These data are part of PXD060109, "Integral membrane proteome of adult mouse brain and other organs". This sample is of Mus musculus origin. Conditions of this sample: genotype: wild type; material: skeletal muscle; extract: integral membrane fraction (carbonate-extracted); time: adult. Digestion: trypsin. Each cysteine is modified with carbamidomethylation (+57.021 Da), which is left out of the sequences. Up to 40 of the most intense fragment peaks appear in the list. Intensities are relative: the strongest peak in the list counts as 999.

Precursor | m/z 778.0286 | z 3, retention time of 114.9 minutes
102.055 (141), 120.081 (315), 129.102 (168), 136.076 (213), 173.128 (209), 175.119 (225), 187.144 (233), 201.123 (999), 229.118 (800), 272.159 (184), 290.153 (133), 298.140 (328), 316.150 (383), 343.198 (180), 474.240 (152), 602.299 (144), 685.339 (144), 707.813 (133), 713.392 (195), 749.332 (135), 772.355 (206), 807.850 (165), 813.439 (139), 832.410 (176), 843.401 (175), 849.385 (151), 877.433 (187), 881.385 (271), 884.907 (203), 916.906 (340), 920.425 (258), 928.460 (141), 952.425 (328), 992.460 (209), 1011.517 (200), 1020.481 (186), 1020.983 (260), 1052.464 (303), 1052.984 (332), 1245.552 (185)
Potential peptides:
1) VESLAAFAECYVDKM(ox)QGNQR, probability 99%
Mods: oxidation on M15
Molecular formula: C98H154N28O34S2
Calculated mass: 2331.0624 Da
Residues whose order the peaks leave open: V1-E2, A8-E9, C10-V12, G17-Q19
Fragment annotation:
- 175.12: y1
- 474.24: y4
- 602.30: y5
- 749.33: y6
- 877.43: y7
- 992.46: y8
- 707.81: y11 2+
- 807.85: y13 2+
- 881.39: y14 2+
- 916.91: y15 2+
- 952.43: y16 2+
- 229.12: b2
- 316.15: b3
- 685.34: y6-CH4SO
- 928.46: y8-CH4SO
- 849.39: y14-CH4SO 2+
- 884.91: y15-CH4SO 2+
- 920.43: y16-CH4SO 2+
- 298.14: b3-H2O
- 201.12: a2
- 772.36: prec-NH3 3+
- 272.16: internal-SLA
- 343.20: internal-VDK
- 102.06: imm(E)
- 120.08: imm(F)
- 136.08: imm(Y)